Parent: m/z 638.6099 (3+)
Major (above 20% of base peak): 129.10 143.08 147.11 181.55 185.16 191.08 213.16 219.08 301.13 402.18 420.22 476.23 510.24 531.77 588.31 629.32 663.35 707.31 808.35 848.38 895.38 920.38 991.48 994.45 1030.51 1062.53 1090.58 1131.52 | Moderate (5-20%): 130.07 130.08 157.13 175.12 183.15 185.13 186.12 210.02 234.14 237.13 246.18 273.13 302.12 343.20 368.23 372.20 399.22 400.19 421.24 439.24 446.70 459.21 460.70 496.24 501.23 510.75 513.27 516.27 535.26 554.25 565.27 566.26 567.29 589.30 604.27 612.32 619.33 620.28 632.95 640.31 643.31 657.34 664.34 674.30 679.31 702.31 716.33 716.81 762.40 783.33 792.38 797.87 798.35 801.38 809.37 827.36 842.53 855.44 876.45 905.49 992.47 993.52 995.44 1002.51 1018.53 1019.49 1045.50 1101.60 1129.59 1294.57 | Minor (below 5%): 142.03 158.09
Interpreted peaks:
* 175.12 = y1
* 476.23 = y4
* 707.31 = y6
* 808.35 = y7
* 895.38 = y8
* 994.45 = y9
* 1131.52 = y10
* 566.26 = y10 2+
* 1294.57 = y11
* 716.33 = y12 2+
* 848.38 = y14 2+
* 219.08 = b2
* 783.33 = b6
* 920.38 = b7
* 460.70 = b7 2+
* 604.27 = b10 2+
* 459.21 = y4-NH3
* 302.12 = b3-H2O
* 191.08 = a2
* 402.18 = internal TYH
Candidate sequences:
1. SMTYHYHVSTCQPTCR (99%)
Mods: none
Backbone bonds with an ion: 10 of 15
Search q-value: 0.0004
From protein: Mucin-5AC (MUC5AC, P98088)
Location: 707-722
Stretches of unproven order: S1-M2, T3-Y4, C11-Q12, P13-C15

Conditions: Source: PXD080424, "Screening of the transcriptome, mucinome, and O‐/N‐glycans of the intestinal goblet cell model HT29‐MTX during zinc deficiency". The sample derives from Homo sapiens. The digestion used trypsin. Note that the data were acquired on Orbitrap Eclipse with HCD fragmentation.